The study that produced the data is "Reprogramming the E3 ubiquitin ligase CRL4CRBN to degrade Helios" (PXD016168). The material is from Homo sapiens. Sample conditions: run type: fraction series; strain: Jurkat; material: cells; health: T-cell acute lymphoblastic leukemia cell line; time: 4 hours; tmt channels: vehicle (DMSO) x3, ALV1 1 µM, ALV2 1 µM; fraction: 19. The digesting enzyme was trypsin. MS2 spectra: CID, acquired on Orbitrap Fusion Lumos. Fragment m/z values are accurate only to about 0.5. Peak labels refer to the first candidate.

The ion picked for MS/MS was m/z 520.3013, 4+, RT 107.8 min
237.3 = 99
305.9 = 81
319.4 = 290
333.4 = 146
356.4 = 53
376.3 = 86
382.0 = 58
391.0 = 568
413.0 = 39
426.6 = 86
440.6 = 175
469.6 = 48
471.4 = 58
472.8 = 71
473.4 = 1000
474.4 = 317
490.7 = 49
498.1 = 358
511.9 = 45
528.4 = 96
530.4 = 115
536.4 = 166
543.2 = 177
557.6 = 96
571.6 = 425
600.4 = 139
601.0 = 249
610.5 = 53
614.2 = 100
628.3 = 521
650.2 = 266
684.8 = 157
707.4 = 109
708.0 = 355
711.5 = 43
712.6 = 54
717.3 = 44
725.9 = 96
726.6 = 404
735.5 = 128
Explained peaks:
y1 +K(tmt): 376.3
y2 +P: 473.4
y2^2: 237.3
y3 +H: 610.5
y3^2: 305.9
y4 +T: 711.5
y5^2 +I: 413.0
y6^2 +L: 469.6
y7^2 +F: 543.2
y8^2 +D: 600.4
y9^2 +V: 650.2
y10^2 +D: 707.4
b2 +(tmt)-LQ: 471.4
b3 +G: 528.4
b4^2 +H: 333.4
b5^2 +D: 391.0
b6^2 +V: 440.6
b7^2 +D: 498.1
b8^2 +F: 571.6
b9^2 +L: 628.3
b10^2 +I: 684.8
b11-H2O^2: 725.9
y2 iso1: 474.4
Candidate sequences:
#1 (tmt)-LQGHDVDFLITHPK(tmt) (99%)
Mods: a TMT 6/10/11-plex tag on the N-terminus and a TMT 6/10/11-plex tag on K14; Precursor mass error: +1.7 ppm; Intensity explained: 68%; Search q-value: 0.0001; Organism: Homo sapiens; Neutral mass: 2077.176 Da